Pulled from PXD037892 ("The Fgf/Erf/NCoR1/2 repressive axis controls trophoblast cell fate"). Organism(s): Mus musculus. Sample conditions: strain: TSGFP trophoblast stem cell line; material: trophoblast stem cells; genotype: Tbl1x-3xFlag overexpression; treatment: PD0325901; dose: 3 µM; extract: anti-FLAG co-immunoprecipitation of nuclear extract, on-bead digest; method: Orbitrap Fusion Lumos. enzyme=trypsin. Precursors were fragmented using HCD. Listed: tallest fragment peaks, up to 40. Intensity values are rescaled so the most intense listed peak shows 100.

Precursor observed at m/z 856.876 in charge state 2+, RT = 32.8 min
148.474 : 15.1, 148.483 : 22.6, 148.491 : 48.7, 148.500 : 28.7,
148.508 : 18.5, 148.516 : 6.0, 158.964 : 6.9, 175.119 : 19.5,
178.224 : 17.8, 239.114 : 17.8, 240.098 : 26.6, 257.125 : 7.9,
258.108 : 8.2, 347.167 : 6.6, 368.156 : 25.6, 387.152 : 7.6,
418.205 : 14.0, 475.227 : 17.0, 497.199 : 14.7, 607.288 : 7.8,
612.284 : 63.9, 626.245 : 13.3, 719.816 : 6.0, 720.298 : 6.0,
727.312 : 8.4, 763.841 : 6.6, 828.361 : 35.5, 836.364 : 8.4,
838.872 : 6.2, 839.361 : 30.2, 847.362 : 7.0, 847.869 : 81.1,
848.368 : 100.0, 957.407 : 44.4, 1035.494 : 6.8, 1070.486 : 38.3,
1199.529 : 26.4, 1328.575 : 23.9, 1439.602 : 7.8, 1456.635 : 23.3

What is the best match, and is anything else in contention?
1. QQQEELETDHGAGDR: very strong

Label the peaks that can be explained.
175.119 (y_1); 347.167 (y_3); 418.205 (y_4); 475.227 (y_5); 612.284 (y_6); 727.312 (y_7); 828.361 (y_8); 957.407 (y_9); 1070.486 (y_10); 1199.529 (y_11); 1328.575 (y_12); 1456.635 (y_13); 257.125 (b_2); 1439.602 (y_13-NH3); 719.816 (y_13-H2O++); 720.298 (y_13-NH3++); 239.114 (b_2-H2O); 240.098 (b_2-NH3); 368.156 (b_3-NH3); 497.199 (b_4-NH3); 626.245 (b_5-NH3); 847.869 (p-H2O++); 848.368 (p-NH3++); 258.108 (QE internal); 387.152 (QEE internal)

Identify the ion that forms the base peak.
The signal at m/z 848.368 is annotated p-NH3++: the whole peptide after loss of ammonia.